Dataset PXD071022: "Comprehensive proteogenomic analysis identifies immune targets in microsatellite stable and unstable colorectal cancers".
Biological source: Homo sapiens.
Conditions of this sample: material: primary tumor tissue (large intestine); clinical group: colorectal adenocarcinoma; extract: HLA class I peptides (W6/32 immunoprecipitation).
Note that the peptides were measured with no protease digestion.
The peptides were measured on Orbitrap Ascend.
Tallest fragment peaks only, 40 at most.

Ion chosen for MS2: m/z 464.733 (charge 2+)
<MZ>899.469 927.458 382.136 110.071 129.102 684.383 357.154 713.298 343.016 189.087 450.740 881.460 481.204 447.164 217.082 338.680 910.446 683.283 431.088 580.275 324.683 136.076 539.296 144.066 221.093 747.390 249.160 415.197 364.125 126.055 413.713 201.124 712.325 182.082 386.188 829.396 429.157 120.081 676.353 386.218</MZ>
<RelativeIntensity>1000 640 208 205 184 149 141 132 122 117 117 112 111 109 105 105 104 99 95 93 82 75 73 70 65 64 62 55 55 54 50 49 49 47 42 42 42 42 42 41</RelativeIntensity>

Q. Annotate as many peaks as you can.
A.
- y6, 684.383
- b3, 382.136
- b4, 481.204
- b5, 580.275
- b6, 683.283
- b3-H2O, 364.125
- a2, 217.082
- H immonium, 110.071

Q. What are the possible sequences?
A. DEHVVCKV - 0.99

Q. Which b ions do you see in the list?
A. b3, b4, b5 and b6.

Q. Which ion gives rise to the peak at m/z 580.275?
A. That peak, m/z 580.275, is b5: the first 5 residues (DEHVV), charge 1+.

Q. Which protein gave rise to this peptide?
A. Immunoglobulin heavy constant mu (IGHM, P01871), residues 83 to 90.